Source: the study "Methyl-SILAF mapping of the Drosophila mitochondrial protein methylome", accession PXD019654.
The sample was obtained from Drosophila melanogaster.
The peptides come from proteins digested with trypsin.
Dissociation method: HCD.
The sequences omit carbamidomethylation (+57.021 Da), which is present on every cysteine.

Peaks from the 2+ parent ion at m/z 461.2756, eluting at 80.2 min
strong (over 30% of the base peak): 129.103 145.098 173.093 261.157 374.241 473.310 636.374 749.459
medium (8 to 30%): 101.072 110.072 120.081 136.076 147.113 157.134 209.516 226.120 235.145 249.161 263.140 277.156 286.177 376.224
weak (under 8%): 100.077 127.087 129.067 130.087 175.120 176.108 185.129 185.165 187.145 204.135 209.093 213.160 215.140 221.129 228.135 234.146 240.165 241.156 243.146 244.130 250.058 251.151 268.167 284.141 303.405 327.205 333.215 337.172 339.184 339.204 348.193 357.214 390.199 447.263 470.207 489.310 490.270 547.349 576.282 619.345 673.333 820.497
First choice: TAIYVLNK (almost certain, 99%)
Formula: C43H72N10O12 | Precursor mass error: +3.8 ppm | Matched intensity: 81% | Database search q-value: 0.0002
Fragment matches: y1-H2O 129.103; y1-NH3 130.087; imm Y 136.076; a2 145.098; y1 147.113; AI-CO internal 157.134; b2 173.093; AI internal 185.129; VL-CO internal 185.165; VL internal 213.160; LN internal 228.135; YV-CO internal 235.145; y2-H2O 243.146; y2-NH3 244.130; IY-CO internal 249.161; y2 261.157; YV internal 263.140; b3-H2O 268.167; IY internal 277.156; b3 286.177; VLN internal 327.205; AIY internal 348.193; y3-NH3 357.214; y3 374.241; IYV internal 376.224; AIYV internal 447.263; y4 473.310; IYVL internal 489.310; YVLN internal 490.270; y5-NH3 619.345; y5 636.374; y6 749.459; y7 820.497